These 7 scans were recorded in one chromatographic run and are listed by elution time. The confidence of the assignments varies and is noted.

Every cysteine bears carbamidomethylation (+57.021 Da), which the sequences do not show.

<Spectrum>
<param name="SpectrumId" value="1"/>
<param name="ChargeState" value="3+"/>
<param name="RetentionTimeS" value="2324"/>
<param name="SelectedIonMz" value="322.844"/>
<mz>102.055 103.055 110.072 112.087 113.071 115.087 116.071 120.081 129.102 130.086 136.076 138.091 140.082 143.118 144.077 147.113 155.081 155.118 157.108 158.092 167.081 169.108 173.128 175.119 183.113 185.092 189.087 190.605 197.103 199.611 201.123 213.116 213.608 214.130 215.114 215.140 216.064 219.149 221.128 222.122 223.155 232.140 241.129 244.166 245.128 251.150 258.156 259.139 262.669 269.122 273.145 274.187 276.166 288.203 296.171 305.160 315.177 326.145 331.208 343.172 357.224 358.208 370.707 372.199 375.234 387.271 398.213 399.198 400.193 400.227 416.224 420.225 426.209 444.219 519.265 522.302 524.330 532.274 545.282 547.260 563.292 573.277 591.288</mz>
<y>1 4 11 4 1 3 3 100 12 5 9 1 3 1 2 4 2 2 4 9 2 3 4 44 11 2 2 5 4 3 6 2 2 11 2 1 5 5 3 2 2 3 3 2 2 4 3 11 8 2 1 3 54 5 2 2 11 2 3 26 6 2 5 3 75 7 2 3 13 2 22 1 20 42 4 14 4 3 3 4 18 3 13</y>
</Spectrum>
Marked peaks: 175.12 -> y1 | 276.17 -> y2 | 375.23 -> y3 | 522.30 -> y4 | 214.13 -> b2 | 343.17 -> b3 | 444.22 -> b4 | 591.29 -> b5 | 157.11 -> y1-H2O | 158.09 -> y1-NH3 | 258.16 -> y2-H2O | 259.14 -> y2-NH3 | 357.22 -> y3-H2O | 358.21 -> y3-NH3 | 197.10 -> b2-NH3 | 326.15 -> b3-NH3 | 426.21 -> b4-H2O | 213.61 -> b4-H2O++ | 573.28 -> b5-H2O | 315.18 -> a3 | 416.22 -> a4 | 563.29 -> a5 | 173.13 -> int VT-CO | 183.11 -> int VT-H2O | 201.12 -> int VT | 102.06 -> immonium E | 112.09 -> immonium R-NH3 | 120.08 -> immonium F
Likeliest peptide: RGETFVTR with an M+1 precursor, 99%
PTMs: none; Theoretical neutral mass: 964.5090 Da; Order not shown by the fragments: R1-G2

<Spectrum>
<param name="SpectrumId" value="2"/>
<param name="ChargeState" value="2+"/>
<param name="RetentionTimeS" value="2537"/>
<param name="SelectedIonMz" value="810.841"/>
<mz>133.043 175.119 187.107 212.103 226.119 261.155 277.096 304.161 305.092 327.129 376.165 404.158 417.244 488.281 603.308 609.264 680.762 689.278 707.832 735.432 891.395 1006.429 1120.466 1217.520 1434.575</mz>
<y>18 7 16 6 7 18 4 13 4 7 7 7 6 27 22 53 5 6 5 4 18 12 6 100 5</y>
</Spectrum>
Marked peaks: 175.12 -> y1 | 304.16 -> y2 | 417.24 -> y3 | 488.28 -> y4 | 603.31 -> y5 | 891.40 -> y7 | 1006.43 -> y8 | 1120.47 -> y9 | 1217.52 -> y10 | 609.26 -> y10++ | 689.28 -> y11++ | 1434.58 -> y12 | 187.11 -> b2 | 404.16 -> b4 | 680.76 -> y11-NH3++ | 226.12 -> b3-H2O | 376.17 -> a4 | 212.10 -> int PN | 305.09 -> int SGC | 327.13 -> int PND | 133.04 -> immonium C(cam)
Likeliest peptide: VSGCPNDCQN[Deamidated]AIER, 98%
PTMs: deamidation on N10; Theoretical neutral mass: 1619.6668 Da; Order not shown by the fragments: V1-S2, C8-Q9

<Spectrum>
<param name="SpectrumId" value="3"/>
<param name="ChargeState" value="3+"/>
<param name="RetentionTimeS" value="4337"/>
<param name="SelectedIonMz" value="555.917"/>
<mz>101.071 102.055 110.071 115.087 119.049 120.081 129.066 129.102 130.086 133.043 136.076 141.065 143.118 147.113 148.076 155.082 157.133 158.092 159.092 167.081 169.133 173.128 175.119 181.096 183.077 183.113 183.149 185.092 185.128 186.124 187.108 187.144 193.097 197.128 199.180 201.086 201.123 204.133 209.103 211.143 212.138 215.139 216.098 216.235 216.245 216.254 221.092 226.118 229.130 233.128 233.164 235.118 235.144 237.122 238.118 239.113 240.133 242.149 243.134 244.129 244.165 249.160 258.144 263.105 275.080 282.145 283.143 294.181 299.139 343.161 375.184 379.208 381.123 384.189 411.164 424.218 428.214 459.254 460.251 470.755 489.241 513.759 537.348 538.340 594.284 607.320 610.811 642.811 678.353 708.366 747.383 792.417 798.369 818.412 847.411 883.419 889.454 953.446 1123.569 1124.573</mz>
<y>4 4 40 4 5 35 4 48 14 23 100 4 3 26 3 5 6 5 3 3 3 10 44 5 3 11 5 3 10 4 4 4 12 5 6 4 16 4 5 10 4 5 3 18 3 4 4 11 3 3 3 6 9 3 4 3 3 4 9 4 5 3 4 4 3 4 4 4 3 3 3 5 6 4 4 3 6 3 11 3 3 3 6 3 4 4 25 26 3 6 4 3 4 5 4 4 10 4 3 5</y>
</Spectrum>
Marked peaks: 175.12 -> y1 | 460.25 -> y4 | 607.32 -> y5 | 678.35 -> y6 | 953.45 -> y9 | 594.28 -> y11++ | 642.81 -> y12++ | 221.09 -> b2 | 381.12 -> b3 | 158.09 -> y1-NH3 | 818.41 -> y8-CH4SO | 889.45 -> y9-CH4SO | 1123.57 -> y11-CH4SO | 610.81 -> y12-CH4SO++ | 193.10 -> a2 | 110.07 -> immonium H | 120.08 -> immonium F | 133.04 -> immonium C(cam) | 136.08 -> immonium Y | 1124.57 -> y11-CH4SO isotope
Likeliest peptide: YGCPPHAGM[Oxidation]AFGLDR with an M+1 precursor, 99%
PTMs: oxidation on M9; Theoretical neutral mass: 1663.7235 Da; Order not shown by the fragments: Y1-G2, P5-H6, A7-M9, G12-D14

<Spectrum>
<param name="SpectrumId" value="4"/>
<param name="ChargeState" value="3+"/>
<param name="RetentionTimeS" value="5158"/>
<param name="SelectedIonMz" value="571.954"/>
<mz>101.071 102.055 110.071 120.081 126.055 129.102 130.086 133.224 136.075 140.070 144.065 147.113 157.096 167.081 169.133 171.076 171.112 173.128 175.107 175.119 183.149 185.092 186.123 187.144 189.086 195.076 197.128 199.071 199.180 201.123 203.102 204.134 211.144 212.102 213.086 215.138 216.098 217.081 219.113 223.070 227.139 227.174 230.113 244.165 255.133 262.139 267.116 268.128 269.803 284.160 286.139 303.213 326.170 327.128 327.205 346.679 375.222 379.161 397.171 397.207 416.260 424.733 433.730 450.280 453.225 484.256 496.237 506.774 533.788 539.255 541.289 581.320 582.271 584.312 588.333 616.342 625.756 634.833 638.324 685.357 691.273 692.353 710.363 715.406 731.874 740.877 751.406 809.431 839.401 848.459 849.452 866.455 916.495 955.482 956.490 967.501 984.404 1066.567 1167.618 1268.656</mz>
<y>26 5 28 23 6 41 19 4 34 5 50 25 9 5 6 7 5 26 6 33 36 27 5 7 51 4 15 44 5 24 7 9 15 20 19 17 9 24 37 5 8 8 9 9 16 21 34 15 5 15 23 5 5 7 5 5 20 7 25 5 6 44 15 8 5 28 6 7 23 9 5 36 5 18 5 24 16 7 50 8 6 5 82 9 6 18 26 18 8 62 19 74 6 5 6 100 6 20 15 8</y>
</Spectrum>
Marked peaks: 147.11 -> y1 | 303.21 -> y2 | 450.28 -> y3 | 581.32 -> y4 | 710.36 -> y5 | 809.43 -> y6 | 866.46 -> y7 | 433.73 -> y7++ | 967.50 -> y8 | 484.26 -> y8++ | 1066.57 -> y9 | 533.79 -> y9++ | 1167.62 -> y10 | 584.31 -> y10++ | 1268.66 -> y11 | 634.83 -> y11++ | 129.10 -> y1-H2O | 130.09 -> y1-NH3 | 692.35 -> y5-H2O | 346.68 -> y5-H2O++ | 268.13 -> int GVE-H2O | 286.14 -> int GVE | 101.07 -> immonium Q | 102.06 -> immonium E | 120.08 -> immonium F
Likeliest peptide: DNQSTTVTGVEMFRK with an M+1 precursor, 80%; else DN[Deamidated]QSTTVTGVEMFRK, 5%
The 1 Da shift has two readings: isotope or deamidation.

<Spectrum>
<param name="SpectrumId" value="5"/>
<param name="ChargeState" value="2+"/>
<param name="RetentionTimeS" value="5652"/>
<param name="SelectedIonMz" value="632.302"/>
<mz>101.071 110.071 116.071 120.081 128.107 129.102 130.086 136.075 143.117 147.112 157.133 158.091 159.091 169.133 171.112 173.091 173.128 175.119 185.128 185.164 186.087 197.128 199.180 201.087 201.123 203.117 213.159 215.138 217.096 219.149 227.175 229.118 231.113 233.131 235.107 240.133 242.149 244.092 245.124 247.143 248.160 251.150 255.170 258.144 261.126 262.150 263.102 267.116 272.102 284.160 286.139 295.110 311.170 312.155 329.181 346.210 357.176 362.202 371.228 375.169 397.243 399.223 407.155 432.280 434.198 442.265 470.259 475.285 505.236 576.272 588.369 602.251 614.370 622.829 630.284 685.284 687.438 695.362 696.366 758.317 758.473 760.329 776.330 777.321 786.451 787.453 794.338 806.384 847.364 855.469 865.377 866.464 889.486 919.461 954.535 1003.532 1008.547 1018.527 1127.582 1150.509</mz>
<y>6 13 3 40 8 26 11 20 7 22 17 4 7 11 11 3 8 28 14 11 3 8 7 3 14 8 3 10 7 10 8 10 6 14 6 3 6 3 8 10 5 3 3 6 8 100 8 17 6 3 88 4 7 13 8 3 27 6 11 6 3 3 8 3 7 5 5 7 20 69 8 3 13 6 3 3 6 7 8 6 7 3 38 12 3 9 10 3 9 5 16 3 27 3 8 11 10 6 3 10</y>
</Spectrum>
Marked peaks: 175.12 -> y1 | 262.15 -> y2 | 434.20 -> y4 | 505.24 -> y5 | 576.27 -> y6 | 794.34 -> y7 | 865.38 -> y8 | 1150.51 -> y11 | 171.11 -> b2 | 286.14 -> b3 | 399.22 -> b4 | 470.26 -> b5 | 158.09 -> y1-NH3 | 245.12 -> y2-NH3 | 776.33 -> y7-H2O | 777.32 -> y7-NH3 | 847.36 -> y8-H2O | 143.12 -> a2 | 258.14 -> a3 | 371.23 -> a4 | 442.27 -> a5 | 157.13 -> int LA-CO | 185.13 -> int LA | 201.12 -> int DL-CO | 229.12 -> int DL | 244.09 -> int AGD | 357.18 -> int GDLA | 159.09 -> immonium W
Likeliest peptide: IGDLAW[Dioxidation]AAGDSR, 90%
PTMs: dioxidation on W6; Theoretical neutral mass: 1262.5891 Da; Order not shown by the fragments: G9-D10

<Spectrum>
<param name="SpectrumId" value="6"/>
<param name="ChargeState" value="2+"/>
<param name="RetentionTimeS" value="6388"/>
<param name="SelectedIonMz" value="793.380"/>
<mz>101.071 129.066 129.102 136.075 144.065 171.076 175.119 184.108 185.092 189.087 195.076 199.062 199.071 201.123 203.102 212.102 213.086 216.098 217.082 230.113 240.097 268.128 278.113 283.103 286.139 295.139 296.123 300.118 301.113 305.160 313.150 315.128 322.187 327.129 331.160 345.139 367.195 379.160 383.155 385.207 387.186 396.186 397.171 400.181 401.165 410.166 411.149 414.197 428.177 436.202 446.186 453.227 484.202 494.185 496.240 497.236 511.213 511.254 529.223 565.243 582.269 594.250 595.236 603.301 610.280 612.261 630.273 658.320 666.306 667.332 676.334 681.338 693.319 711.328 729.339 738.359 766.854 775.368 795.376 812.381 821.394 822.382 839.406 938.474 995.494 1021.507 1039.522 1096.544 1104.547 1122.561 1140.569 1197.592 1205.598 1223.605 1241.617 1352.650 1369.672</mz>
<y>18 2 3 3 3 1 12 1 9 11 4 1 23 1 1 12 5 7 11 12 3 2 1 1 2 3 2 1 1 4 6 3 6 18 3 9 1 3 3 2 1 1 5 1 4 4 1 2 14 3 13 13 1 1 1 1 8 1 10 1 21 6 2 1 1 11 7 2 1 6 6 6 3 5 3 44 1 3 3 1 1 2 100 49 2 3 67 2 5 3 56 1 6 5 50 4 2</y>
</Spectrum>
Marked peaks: 175.12 -> y1 | 322.19 -> y2 | 453.23 -> y3 | 582.27 -> y4 | 681.34 -> y5 | 738.36 -> y6 | 839.41 -> y7 | 938.47 -> y8 | 1039.52 -> y9 | 1140.57 -> y10 | 305.16 -> y2-NH3 | 436.20 -> y3-NH3 | 565.24 -> y4-NH3 | 821.39 -> y7-H2O | 822.38 -> y7-NH3 | 1021.51 -> y9-H2O | 511.25 -> y9-H2O++ | 1122.56 -> y10-H2O | 171.08 -> int ST-H2O | 185.09 -> int TT-H2O | 189.09 -> int ST | 201.12 -> int TV | 203.10 -> int TT | 216.10 -> int QS | 268.13 -> int GVE-H2O | 286.14 -> int GVE | 387.19 -> int TGVE | 101.07 -> immonium Q
Likeliest peptide: DNQSTTVTGVEMFR with an M+1 precursor, 75%; else DN[Deamidated]QSTTVTGVEMFR, 15%
The 1 Da shift has two readings: isotope or deamidation.

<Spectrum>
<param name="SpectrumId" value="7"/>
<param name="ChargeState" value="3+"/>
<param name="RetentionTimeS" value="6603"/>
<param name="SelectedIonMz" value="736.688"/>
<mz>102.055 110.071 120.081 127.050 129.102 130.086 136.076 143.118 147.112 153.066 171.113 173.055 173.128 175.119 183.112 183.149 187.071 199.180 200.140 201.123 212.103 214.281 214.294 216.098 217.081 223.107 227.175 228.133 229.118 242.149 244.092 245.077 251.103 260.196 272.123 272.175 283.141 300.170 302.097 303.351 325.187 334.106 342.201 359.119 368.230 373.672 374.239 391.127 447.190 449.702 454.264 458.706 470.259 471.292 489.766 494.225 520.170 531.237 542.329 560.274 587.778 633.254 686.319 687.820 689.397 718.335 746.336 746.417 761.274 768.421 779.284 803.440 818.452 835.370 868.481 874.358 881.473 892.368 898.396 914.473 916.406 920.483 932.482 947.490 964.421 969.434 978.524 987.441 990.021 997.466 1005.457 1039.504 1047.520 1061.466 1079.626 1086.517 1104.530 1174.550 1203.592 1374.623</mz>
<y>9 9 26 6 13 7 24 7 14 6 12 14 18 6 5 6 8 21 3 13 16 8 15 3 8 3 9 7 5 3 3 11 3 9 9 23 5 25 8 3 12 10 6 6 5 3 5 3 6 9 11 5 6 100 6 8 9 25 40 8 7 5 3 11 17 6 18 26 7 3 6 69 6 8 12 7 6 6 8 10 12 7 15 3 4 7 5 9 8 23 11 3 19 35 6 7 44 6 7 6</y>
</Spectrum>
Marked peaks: no ion series assigned
Likeliest peptide: unknown

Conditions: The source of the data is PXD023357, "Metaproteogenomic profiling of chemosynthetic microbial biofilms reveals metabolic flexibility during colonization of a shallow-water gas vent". Conditions of this sample: organism: microbial mat metagenome (Epsilon- and Gammaproteobacteria); material: filamentous microbial biofilm; setting: shallow-water marine gas vent, about 3 m depth; extract: total protein, Laemmli buffer and urea, in-gel trypsin digest; method: label-free nanoLC-MS/MS, C18, Q Exactive HF, data-dependent acquisition. The enzyme used for digestion was trypsin.